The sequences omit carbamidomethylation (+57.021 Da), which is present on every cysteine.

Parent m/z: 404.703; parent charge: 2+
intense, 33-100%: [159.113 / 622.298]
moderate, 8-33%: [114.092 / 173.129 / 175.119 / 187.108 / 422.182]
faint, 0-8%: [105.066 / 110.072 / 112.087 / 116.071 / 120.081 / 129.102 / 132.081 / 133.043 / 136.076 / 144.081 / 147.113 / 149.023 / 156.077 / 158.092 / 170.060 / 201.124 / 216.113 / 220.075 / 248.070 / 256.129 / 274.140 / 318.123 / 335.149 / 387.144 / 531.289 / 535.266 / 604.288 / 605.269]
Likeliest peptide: SVSISCR
Estimated confidence: moderate
Not ruled out: SVSLSCR (very low)
The sequence fits with Ile and with Leu.
Precursor neutral mass: 807.391 Da
Peak labels (top candidate): 175.119 -> y1, 335.149 -> y2, 422.182 -> y3, 535.266 -> y4, 622.298 -> y5, 187.108 -> b2, 274.140 -> b3, 158.092 -> y1-NH3, 318.123 -> y2-NH3, 604.288 -> y5-H2O, 605.269 -> y5-NH3, 256.129 -> b3-H2O, 159.113 -> a2, 173.129 -> internal-SI-CO, 201.124 -> internal-SI, 220.075 -> internal-SC-CO, 248.070 -> internal-SC, 112.087 -> imm(R-NH3), 133.043 -> imm(C(cam))

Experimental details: Sample organism: Rattus norvegicus. Experimental condition: method: nanoLC-MS/MS, data-dependent acquisition, label-free. The proteins had been digested by trypsin.